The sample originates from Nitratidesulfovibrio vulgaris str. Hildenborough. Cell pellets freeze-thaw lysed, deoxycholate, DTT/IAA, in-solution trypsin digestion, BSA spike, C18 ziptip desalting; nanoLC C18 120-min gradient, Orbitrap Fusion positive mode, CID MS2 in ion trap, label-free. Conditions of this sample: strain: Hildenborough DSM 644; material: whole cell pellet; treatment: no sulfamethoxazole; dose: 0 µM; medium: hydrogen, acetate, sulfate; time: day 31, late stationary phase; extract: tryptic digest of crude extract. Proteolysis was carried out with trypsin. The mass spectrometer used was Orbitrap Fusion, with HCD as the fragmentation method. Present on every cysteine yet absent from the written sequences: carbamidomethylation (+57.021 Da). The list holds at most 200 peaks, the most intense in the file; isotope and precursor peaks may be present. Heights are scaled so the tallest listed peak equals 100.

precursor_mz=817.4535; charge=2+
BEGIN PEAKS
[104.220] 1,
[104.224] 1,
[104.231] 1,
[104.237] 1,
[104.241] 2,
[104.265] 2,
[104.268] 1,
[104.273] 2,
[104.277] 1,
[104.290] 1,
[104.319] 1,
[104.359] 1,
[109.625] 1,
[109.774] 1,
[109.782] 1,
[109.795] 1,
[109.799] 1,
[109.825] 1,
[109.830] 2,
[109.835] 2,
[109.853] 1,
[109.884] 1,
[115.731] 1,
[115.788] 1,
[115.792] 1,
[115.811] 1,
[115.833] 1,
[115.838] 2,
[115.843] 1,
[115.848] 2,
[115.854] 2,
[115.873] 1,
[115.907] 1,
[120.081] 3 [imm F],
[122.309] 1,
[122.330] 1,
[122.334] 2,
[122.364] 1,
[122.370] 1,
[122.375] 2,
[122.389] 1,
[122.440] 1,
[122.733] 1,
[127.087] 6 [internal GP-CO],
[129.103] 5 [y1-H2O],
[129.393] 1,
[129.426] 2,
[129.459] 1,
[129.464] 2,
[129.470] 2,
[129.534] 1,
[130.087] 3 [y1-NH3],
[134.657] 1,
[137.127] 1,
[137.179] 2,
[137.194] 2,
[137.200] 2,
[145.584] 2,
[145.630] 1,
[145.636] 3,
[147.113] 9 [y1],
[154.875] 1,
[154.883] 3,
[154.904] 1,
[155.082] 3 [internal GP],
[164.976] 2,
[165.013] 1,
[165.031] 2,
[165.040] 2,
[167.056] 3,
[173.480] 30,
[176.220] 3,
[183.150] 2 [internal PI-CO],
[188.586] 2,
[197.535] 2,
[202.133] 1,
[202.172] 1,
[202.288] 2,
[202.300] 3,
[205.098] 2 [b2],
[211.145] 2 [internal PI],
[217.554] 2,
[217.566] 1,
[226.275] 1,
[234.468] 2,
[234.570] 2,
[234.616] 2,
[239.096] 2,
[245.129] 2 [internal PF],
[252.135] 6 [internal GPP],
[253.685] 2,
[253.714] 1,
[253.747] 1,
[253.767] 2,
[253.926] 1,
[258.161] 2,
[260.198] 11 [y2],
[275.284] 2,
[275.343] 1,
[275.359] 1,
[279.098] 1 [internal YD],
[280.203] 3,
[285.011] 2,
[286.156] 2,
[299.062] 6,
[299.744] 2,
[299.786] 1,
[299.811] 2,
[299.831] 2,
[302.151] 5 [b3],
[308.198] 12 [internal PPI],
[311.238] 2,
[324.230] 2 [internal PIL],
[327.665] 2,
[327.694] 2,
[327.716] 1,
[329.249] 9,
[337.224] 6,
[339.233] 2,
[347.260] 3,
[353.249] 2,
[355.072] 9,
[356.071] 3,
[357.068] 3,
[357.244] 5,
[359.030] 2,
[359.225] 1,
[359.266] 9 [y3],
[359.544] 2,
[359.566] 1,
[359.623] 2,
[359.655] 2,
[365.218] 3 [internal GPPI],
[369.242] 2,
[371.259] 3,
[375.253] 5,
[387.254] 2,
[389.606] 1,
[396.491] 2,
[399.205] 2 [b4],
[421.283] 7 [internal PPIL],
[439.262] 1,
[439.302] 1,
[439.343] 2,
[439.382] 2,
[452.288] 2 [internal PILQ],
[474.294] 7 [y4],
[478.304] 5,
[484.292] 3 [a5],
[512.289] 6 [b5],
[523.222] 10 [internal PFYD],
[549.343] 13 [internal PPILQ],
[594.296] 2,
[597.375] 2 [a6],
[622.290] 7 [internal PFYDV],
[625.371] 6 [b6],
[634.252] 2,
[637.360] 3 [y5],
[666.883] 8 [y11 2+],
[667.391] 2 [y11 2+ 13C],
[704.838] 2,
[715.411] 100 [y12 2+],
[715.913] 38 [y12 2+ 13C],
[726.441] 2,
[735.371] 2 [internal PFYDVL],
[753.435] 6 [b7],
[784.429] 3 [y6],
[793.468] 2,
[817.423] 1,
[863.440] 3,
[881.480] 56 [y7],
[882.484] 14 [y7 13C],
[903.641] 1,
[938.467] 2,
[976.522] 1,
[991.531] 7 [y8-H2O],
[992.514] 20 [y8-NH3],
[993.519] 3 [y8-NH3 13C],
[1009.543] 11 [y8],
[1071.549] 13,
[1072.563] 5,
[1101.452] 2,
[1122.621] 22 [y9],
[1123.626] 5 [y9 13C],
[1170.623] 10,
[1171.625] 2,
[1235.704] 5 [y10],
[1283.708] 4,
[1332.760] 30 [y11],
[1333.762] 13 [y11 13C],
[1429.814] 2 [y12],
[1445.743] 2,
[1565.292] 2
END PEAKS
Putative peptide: FGPPILQPFYDVLK, probability 99%
Formula: C82H120N16O19 | Calculated mass: 1632.8916 Da | Error: +0.5 ppm | Explained intensity: 61% | Backbone bonds with an ion: 12 of 13 | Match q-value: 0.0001 | Source protein: Ech hydrogenase, subunit EchB, putative (DVU_0433, Q72EY5) | Protein positions: 36-49